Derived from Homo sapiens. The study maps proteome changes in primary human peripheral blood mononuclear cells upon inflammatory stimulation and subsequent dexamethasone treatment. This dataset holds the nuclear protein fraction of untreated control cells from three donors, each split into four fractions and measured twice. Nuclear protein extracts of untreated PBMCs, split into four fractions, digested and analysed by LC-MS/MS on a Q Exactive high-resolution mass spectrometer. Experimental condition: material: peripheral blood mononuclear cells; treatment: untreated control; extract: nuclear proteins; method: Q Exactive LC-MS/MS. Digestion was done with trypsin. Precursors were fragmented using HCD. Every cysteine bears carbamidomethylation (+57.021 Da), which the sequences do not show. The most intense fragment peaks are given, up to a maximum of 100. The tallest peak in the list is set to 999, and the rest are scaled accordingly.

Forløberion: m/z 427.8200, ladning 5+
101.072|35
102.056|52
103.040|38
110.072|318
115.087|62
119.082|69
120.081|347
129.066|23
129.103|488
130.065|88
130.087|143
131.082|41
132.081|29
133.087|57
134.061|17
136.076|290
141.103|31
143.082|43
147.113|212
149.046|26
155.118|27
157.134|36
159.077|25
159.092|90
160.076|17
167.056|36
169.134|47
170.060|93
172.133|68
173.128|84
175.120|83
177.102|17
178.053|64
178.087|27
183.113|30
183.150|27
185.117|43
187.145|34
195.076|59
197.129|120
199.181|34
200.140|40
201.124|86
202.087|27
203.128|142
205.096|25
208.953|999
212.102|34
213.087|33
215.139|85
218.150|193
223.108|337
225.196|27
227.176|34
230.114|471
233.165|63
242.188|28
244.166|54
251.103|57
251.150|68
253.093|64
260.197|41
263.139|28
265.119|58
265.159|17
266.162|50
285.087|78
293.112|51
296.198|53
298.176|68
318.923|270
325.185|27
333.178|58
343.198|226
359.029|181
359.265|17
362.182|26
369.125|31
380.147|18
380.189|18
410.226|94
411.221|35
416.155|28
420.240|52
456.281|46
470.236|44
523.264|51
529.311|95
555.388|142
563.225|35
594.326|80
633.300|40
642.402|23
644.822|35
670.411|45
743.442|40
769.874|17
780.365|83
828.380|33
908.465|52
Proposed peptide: TQILAASYELHKFYHDAK (confidence 90%)
Precursor error: -9.9 ppm; Backbone bonds with an ion: 11 of 17; Protein's organism: Homo sapiens; Neutral mass: 2134.064 Da; Residues the ladder does not order: T1-Q2, A5-L10
Explained peaks:
| m/z | ion |
|---|---|
| 129.103 | y1-H2O+ |
| 230.114 | b2+ |
| 120.081 | Imm-F |
| 110.072 | Imm-H |
| 136.076 | Imm-Y |
| 343.198 | b3+ |
| 147.113 | y1+ |
| 218.150 | y2+ |
| 130.087 | y1-NH3+ |
| 201.124 | y2-NH3+ |
| 780.365 | y6+ |
| 333.178 | y3+ |
| 908.465 | y7+ |
| 102.056 | Imm-E |
| 523.264 | y8++ |
| 456.281 | b4+ |
| 470.236 | y4+ |
| 633.300 | y5+ |
| 200.140 | y2-H2O+ |
| 101.072 | Imm-Q |
| 563.225 | FYHD internal |
| 212.102 | b2-H2O+ |
| 213.087 | b2-NH3+ |
| 416.155 | YHD internal |
| 325.185 | b3-H2O+ |
| 380.147 | SYE internal |